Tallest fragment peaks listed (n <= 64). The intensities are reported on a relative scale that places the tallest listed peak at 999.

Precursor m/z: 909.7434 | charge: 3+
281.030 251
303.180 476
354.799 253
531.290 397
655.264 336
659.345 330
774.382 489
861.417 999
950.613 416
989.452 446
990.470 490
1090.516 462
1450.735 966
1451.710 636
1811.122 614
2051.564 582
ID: TYKEESELVEGEENTQSDQD(cam)IAR
ID confidence: 0.35
Neutral mass: 2726.208 Da
Peak identities: y_4 (531.29) | y_5 (659.35) | y_6 (774.38) | y_7 (861.42) | y_8 (989.45) | y_9 (1090.52)

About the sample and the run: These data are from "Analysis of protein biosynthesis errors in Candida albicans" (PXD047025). The specimen is from Candida albicans. Conditions of this sample: strain: T0; genotype: wild type; material: cells; medium: YPD; time: exponential phase (OD 1.0-1.5). Digested with trypsin. Run on Q Exactive.